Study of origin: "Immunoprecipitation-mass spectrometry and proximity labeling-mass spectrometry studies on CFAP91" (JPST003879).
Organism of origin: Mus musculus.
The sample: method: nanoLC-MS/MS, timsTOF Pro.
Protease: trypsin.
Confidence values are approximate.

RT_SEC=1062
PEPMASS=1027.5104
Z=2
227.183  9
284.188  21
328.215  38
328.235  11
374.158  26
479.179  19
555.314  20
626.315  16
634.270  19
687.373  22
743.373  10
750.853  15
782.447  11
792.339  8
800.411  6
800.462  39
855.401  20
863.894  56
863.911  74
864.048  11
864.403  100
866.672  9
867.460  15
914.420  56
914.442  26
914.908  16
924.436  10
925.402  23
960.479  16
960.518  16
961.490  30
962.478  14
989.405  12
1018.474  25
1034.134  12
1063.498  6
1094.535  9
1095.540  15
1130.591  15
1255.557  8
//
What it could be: {"LITPEFVC[Carbamidomethyl]GLDASDEFLK": "90%"}
Elemental formula: C93H144N20O30S
Mass error: -0.8 ppm
Cleavages seen: 6 of 17
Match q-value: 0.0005
From protein: Adenylate kinase 7 (Ak7, Q9D2H2)
Protein positions: 406-423
Measured neutral mass: 2053.006 Da
Order not shown by the fragments: P4-E5, F6-V7, G9-L10, D11-K18
Explained peaks:
924.436  y8
1094.535  y10
750.853  y13^2
863.911  y15^2
914.420  y16^2
800.462  b7
960.479  b8
1130.591  b10
855.401  y15-NH3^2
782.447  b7-H2O
479.179  internal SDEF